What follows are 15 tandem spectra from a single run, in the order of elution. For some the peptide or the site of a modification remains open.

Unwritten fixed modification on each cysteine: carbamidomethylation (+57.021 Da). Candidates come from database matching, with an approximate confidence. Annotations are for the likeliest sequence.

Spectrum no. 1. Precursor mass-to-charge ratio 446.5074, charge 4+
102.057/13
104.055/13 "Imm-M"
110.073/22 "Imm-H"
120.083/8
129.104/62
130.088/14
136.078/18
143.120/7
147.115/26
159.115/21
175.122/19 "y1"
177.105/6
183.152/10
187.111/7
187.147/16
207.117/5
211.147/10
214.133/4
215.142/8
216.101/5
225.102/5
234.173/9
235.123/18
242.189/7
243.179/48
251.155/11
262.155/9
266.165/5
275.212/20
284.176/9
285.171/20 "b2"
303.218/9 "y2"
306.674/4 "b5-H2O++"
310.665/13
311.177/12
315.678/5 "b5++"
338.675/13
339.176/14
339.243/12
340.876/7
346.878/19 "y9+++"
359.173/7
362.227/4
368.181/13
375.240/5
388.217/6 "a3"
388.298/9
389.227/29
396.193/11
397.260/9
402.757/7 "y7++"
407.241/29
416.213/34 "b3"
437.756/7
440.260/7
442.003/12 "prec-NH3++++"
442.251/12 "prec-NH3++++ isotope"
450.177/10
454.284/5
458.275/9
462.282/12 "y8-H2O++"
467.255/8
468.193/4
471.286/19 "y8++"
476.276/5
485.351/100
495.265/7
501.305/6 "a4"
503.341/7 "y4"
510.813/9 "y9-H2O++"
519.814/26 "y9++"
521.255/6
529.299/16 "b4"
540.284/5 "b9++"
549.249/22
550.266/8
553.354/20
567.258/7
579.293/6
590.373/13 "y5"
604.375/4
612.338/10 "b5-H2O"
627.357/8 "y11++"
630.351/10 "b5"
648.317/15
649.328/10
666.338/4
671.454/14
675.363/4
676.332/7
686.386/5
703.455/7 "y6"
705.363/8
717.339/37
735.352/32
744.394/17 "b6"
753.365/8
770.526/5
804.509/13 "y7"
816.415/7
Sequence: RQMITNPHTISSIKR isolated at M+1 [firm]

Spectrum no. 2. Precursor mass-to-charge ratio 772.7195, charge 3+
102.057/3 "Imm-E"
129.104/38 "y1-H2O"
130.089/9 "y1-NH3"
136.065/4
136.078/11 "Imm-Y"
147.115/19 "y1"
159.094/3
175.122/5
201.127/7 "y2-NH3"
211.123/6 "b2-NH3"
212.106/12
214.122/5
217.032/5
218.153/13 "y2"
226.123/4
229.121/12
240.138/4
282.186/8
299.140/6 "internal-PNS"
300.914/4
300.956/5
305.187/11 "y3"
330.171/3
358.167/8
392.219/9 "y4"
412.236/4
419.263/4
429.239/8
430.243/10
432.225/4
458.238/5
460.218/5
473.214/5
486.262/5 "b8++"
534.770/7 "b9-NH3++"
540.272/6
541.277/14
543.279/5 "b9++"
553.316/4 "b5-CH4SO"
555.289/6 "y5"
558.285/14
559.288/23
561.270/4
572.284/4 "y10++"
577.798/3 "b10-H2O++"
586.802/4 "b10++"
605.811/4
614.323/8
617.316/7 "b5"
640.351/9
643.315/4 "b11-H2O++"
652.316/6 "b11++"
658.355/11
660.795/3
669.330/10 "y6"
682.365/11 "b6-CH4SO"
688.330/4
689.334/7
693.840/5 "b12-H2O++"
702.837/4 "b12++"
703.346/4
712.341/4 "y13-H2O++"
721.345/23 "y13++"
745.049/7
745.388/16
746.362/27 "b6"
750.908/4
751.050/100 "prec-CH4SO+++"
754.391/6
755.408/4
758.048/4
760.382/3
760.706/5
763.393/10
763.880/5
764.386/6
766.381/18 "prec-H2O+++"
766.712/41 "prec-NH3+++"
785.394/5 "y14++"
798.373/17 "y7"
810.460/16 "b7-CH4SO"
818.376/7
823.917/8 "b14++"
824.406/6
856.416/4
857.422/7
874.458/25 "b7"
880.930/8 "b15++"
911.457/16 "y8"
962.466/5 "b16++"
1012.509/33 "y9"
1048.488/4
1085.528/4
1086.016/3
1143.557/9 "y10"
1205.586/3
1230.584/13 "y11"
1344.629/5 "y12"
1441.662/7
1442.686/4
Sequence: AREM[Oxidation]LEKPNSMTLENYSSAK isolated at M+1 [firm]

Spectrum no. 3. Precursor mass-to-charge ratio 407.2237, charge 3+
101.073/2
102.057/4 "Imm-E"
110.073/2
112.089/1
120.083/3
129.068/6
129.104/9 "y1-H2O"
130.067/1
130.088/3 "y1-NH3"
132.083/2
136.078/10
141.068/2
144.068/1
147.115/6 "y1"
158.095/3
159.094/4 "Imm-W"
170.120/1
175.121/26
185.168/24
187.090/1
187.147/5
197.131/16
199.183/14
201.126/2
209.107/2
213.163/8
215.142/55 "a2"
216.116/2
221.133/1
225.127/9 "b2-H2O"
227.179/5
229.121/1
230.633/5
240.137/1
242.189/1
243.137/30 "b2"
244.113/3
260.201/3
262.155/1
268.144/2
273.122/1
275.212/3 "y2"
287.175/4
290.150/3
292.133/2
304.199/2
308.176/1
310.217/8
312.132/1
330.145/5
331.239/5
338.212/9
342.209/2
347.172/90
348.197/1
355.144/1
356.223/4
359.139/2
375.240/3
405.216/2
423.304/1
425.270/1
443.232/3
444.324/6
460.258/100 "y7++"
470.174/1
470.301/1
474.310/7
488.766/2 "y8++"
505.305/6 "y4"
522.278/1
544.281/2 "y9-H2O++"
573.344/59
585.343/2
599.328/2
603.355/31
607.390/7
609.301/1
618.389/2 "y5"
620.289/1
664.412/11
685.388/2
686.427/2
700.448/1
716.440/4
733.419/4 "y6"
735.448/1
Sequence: IEGWDITEKK isolated at M+1 [good]

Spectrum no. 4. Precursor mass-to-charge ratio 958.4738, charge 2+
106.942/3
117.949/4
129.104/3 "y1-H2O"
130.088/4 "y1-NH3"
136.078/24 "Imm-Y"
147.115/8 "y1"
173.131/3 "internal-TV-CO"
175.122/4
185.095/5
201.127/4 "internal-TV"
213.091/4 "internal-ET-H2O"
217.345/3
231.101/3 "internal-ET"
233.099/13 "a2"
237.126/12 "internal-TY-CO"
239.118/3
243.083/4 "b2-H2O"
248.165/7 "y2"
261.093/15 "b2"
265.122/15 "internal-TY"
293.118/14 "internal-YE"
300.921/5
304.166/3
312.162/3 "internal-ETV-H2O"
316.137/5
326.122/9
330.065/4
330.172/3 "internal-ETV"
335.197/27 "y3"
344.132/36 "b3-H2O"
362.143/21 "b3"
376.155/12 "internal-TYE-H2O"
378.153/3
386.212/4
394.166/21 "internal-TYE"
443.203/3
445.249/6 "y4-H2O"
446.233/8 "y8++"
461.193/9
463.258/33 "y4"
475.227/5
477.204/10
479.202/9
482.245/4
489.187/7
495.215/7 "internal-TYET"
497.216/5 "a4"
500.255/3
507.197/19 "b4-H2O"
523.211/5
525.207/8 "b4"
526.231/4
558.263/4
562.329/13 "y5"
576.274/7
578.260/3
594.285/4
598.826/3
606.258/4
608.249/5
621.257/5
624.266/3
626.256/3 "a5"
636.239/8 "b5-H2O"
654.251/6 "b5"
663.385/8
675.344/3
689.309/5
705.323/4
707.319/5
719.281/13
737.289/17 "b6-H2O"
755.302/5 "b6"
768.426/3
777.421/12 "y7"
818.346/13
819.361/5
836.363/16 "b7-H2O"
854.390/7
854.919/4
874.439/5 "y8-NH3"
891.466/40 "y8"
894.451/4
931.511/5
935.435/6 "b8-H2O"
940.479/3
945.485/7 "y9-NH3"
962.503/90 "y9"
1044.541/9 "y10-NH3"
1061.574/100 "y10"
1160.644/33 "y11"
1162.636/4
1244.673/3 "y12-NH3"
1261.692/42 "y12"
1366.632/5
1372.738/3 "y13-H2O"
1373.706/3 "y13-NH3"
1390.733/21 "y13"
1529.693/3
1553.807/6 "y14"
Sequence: EMTYETVVANNTVQSTK isolated at M+1 [firm]

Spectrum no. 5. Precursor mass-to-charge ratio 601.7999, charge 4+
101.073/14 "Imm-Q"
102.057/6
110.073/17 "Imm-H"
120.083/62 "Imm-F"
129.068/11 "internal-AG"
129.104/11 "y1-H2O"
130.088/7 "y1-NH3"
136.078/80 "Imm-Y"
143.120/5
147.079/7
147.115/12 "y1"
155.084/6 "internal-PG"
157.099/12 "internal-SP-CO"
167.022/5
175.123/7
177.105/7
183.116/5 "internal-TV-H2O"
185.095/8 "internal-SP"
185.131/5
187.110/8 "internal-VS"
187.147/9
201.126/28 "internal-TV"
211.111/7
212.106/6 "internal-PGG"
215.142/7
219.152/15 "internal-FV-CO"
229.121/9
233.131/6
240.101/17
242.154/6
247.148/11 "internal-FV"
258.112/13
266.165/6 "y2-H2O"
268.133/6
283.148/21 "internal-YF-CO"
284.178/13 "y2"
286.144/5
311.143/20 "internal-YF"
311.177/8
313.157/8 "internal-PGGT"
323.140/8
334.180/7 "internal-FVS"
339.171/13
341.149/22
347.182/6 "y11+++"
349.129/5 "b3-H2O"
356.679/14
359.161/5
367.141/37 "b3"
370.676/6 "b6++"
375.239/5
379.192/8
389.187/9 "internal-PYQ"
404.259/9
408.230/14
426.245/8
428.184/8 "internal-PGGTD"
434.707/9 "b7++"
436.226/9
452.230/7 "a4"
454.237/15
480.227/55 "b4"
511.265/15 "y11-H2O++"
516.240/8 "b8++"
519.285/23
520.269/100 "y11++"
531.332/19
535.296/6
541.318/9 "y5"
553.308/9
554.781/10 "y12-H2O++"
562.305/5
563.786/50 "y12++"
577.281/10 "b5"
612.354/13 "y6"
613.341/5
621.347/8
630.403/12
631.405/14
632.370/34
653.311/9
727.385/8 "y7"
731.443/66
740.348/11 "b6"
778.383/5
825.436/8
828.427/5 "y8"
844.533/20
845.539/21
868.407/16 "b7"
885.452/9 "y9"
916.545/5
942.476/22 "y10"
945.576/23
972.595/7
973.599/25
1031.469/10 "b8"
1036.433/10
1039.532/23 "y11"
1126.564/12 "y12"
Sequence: DNHIPYQYFVSPGGTDAGTVHK isolated at M+1 [firm]

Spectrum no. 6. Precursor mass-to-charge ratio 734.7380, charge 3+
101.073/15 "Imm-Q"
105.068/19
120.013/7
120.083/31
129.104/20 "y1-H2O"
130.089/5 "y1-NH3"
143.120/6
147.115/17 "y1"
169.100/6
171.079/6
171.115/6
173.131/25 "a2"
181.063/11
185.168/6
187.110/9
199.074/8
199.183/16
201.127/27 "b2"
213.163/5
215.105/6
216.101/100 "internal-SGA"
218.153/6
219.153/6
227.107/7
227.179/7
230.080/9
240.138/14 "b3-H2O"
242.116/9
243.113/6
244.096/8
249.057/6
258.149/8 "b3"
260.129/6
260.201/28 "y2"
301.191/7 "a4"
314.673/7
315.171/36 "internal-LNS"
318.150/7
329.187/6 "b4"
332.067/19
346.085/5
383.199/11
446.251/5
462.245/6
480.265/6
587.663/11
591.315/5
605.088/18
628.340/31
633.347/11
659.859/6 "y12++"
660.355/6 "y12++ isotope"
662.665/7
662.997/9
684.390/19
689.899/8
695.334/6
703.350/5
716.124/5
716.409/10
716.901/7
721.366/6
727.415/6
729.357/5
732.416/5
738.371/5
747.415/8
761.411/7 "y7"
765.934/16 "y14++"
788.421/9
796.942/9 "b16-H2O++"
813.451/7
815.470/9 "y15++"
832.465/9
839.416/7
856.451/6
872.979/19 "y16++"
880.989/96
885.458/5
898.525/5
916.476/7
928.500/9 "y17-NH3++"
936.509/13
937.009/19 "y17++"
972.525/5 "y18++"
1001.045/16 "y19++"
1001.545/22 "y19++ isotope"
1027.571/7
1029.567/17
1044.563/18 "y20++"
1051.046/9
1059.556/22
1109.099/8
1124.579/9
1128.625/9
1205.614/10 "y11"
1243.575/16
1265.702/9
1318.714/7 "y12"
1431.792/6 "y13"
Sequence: LSGAQDVVLLNSDKGISEDIK isolated at M+1 [firm]

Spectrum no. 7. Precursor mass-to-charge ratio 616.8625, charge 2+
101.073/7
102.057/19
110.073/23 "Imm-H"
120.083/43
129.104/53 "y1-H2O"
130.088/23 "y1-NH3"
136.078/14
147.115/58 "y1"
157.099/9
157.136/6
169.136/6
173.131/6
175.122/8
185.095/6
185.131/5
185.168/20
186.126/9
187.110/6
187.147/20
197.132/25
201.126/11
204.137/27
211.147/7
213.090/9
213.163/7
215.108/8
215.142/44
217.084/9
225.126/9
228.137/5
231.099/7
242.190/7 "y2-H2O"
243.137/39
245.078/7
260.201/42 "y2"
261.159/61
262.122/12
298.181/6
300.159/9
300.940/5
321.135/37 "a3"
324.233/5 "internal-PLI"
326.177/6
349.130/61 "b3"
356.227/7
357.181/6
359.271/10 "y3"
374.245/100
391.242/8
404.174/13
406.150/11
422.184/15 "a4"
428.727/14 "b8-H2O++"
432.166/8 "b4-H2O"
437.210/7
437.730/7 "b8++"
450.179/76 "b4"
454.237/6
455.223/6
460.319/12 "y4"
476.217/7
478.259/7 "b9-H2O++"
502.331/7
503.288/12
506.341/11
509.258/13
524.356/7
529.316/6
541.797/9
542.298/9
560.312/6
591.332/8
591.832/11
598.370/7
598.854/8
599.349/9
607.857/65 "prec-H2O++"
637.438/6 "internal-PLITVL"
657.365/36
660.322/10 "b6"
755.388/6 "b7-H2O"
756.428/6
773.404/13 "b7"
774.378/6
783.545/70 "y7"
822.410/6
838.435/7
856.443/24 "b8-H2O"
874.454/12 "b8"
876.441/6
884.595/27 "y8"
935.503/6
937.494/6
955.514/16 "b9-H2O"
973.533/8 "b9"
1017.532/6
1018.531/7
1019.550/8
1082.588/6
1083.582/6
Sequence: N[Ammonia-loss]NHTPLITVLK [speculative]; or NN[Ammonia-loss]HTPLITVLK [speculative]
Localization is not certain.

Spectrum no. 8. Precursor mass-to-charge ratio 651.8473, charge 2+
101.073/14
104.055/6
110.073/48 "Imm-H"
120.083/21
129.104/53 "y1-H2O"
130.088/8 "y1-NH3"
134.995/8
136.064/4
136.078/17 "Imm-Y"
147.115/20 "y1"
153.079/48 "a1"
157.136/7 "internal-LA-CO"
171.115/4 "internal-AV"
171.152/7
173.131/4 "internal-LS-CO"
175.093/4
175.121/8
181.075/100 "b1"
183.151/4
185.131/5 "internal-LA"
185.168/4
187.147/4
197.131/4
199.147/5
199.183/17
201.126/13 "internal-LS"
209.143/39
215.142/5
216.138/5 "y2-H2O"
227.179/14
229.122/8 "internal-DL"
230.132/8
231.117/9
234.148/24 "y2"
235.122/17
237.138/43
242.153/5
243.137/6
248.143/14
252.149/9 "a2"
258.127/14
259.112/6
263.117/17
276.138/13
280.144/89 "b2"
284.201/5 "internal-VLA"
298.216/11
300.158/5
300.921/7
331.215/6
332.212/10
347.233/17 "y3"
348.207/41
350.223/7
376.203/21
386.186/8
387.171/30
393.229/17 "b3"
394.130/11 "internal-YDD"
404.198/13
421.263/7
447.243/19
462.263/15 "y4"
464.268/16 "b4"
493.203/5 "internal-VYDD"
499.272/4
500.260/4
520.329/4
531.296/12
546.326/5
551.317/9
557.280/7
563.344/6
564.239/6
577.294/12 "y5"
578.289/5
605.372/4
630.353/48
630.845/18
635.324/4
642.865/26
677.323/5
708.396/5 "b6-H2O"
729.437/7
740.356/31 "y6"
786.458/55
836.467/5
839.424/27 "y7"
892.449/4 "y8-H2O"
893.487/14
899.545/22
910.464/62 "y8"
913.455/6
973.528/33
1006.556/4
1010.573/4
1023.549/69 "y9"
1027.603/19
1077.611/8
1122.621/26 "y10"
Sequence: [Carbamyl]-HVLAVYDDLSK [good]

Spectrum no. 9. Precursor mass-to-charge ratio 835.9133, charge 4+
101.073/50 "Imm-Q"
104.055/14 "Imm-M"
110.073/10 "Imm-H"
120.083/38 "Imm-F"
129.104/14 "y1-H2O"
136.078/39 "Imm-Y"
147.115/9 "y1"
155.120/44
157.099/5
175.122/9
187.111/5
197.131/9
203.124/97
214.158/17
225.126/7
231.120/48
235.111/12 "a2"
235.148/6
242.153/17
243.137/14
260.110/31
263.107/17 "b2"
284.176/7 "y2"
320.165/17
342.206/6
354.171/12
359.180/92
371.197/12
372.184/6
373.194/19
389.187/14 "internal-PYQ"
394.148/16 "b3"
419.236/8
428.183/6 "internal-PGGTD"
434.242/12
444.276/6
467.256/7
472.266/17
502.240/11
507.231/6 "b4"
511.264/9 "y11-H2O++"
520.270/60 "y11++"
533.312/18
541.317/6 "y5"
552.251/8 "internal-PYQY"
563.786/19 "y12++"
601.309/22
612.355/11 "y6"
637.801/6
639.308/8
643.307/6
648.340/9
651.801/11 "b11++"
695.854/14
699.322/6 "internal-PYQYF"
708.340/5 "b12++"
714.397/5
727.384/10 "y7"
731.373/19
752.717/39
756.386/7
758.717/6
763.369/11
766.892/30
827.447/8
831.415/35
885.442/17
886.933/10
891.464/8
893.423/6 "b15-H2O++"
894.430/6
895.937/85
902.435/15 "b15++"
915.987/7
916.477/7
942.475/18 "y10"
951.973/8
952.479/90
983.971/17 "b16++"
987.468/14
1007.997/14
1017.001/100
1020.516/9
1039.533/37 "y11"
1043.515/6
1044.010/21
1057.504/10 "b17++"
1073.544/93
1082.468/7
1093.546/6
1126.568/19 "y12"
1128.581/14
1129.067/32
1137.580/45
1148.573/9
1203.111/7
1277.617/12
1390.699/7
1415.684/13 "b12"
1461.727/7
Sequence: DFMLETAKDNHIPYQYFVSPGGTDAGTVHK isolated at M+2 [firm]

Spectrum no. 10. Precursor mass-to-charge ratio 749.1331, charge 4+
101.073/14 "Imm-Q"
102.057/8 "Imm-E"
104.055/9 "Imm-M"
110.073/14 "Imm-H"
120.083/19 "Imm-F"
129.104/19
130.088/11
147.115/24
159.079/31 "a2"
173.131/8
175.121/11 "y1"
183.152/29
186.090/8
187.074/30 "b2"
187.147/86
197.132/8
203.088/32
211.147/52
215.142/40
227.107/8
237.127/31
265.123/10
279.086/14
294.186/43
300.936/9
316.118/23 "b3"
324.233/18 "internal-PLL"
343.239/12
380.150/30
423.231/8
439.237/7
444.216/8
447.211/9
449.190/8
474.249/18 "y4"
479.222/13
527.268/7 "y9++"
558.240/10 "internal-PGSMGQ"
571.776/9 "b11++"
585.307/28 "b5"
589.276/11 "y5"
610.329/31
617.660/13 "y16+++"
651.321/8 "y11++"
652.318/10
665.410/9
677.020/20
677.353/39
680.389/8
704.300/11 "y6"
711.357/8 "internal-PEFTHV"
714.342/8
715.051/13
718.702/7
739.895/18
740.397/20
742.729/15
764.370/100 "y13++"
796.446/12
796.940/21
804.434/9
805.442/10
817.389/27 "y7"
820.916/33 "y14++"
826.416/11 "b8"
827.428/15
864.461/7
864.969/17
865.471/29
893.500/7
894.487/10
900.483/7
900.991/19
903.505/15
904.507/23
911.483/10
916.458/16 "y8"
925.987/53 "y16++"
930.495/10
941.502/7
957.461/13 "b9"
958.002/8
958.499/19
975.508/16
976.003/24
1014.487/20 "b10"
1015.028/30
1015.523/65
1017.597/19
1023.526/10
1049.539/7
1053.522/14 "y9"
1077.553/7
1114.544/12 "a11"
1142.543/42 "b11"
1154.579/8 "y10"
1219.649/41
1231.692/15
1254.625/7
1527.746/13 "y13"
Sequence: DAEIRPGSMGQPLLPEFTHVIDDNGQR isolated at M+1 [firm]

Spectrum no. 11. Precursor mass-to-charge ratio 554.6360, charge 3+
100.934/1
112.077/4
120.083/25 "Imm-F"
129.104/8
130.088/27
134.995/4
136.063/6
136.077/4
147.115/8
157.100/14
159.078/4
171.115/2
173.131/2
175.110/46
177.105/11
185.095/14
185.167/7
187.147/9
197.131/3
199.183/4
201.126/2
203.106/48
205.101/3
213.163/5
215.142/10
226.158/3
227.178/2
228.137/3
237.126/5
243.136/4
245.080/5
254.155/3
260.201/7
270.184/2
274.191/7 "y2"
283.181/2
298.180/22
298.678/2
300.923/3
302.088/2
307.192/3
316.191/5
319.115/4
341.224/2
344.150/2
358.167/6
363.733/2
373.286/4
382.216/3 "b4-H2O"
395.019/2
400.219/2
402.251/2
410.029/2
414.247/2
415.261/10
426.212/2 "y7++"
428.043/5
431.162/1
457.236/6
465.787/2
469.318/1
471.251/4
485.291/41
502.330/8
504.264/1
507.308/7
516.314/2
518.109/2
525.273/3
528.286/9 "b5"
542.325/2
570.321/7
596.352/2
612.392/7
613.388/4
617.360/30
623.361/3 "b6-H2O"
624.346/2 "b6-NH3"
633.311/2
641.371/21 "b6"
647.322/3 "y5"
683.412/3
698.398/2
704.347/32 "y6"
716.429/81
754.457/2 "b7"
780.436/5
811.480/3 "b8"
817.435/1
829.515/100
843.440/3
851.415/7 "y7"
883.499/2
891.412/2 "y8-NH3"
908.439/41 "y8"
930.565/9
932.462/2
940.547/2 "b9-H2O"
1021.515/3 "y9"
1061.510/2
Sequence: GDKVQLIGFGN[Ammonia-loss]FEVR [fair]

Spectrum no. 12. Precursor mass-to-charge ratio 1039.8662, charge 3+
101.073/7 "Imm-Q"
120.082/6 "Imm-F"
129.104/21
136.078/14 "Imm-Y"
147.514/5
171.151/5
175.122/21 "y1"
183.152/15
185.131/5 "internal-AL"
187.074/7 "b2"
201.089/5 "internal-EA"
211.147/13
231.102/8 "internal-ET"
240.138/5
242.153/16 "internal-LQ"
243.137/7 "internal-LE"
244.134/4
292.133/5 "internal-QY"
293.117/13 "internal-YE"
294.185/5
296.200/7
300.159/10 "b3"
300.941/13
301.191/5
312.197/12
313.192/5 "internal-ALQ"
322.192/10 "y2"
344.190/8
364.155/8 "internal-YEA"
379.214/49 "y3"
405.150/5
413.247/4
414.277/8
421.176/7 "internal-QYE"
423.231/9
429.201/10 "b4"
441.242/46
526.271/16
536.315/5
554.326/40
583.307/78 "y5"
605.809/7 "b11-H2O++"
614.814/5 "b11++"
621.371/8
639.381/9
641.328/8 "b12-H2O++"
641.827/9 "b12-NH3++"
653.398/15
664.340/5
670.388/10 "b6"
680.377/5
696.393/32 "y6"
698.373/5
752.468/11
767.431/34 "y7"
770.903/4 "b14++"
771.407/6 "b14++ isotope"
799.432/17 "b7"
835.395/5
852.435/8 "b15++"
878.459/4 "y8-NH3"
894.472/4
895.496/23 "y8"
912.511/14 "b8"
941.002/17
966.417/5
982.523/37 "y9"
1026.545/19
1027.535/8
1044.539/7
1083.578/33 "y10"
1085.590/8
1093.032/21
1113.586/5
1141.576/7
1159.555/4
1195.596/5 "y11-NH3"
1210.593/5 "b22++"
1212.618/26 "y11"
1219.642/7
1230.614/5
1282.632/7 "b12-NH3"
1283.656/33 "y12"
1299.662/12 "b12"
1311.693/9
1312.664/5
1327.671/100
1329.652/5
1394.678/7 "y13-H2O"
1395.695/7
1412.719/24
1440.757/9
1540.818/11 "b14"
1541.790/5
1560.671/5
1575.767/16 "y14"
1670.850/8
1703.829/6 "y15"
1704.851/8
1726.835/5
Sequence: DALEKLELNDSALQYEAETSQALGFGFR isolated at M+2 [firm]

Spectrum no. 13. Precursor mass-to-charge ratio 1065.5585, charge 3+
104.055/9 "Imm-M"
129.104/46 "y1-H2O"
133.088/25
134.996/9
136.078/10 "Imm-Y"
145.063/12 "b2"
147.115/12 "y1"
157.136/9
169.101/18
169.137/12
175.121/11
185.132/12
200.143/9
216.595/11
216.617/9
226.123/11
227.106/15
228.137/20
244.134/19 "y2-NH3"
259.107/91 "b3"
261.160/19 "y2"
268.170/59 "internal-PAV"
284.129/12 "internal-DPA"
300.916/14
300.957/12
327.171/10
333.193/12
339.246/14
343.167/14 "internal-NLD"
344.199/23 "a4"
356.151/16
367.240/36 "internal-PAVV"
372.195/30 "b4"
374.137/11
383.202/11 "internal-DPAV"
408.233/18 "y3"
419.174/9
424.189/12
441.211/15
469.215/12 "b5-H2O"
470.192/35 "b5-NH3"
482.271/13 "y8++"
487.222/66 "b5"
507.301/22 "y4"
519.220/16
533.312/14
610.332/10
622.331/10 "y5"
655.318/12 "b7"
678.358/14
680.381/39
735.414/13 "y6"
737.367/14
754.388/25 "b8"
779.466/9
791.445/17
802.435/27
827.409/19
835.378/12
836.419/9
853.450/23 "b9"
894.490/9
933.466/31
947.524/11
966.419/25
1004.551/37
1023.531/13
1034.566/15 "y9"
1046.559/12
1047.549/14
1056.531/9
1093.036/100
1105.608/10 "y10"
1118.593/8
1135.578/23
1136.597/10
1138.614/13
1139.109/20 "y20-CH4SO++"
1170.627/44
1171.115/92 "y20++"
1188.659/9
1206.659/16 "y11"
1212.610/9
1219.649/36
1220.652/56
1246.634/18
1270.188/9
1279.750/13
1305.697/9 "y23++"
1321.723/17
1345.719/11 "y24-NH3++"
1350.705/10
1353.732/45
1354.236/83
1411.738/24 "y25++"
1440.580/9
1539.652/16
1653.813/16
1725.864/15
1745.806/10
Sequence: SGNLDPAVVPYLM[Oxidation]EKEN[Deamidated]LTAAEVIDVFNK isolated at M+1 [good]

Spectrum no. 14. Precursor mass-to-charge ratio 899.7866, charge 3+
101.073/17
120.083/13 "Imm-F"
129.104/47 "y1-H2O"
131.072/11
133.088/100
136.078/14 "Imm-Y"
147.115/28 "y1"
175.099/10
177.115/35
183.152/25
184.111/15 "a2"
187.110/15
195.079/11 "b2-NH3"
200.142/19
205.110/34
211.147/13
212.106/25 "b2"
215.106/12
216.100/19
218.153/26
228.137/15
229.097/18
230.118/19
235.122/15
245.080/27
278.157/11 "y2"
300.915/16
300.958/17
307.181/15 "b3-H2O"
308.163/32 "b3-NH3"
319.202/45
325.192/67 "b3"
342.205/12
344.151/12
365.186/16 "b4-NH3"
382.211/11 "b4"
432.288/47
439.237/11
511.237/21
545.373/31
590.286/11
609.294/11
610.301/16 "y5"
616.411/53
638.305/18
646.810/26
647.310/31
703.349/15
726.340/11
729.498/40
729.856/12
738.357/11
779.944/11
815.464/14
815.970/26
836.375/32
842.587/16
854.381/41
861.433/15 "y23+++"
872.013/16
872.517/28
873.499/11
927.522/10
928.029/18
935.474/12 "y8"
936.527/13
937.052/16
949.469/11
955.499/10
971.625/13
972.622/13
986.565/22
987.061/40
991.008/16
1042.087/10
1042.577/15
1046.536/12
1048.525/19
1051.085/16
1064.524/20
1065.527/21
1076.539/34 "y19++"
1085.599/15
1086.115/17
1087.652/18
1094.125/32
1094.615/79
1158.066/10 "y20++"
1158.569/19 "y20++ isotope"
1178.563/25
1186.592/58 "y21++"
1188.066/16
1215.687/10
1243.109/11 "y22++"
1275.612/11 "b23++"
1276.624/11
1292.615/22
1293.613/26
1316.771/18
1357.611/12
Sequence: NPIGYGDALEEFDARLPEVFANMK isolated at M+1 [good]

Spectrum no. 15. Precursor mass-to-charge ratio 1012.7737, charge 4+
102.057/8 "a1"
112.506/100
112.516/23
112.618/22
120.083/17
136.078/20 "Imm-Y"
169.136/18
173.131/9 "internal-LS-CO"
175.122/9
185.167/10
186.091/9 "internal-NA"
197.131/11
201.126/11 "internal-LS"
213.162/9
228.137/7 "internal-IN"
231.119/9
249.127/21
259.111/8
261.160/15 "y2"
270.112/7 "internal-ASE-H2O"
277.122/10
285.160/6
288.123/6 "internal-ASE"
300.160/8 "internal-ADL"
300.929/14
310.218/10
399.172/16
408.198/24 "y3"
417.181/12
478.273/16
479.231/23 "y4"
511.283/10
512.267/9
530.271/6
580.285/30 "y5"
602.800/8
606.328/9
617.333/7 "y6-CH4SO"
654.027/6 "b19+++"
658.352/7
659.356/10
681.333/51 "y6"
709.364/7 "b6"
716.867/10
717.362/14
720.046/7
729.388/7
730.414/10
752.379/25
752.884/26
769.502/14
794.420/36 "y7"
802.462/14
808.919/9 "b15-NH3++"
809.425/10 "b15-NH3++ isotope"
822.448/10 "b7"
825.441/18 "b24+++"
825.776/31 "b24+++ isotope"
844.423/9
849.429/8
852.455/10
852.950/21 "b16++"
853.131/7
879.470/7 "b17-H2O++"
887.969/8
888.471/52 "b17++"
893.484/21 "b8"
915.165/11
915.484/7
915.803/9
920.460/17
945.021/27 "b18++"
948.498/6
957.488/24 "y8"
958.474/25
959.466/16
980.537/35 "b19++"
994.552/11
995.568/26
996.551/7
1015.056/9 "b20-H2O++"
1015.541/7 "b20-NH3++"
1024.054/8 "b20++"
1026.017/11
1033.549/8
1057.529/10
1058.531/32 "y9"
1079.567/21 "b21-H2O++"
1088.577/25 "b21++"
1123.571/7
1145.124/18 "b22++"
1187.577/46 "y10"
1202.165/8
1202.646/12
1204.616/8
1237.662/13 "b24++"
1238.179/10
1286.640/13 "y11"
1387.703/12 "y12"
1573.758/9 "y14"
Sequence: ELSEHLLASKPADLEAALASEINAGETVETYITTAM[Oxidation]NK isolated at M+1 [good]

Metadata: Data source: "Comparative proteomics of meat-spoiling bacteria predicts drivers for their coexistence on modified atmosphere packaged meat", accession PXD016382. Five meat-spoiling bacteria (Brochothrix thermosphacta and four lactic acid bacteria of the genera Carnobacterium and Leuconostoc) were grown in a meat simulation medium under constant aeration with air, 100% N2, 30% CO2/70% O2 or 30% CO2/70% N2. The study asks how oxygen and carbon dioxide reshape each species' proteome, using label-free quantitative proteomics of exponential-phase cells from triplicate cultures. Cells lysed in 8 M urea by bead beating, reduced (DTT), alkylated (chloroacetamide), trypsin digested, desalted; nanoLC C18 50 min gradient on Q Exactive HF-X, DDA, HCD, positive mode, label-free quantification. Proteolysis was carried out with trypsin. Spectra were acquired by HCD fragmentation; the instrument was Q Exactive HF-X.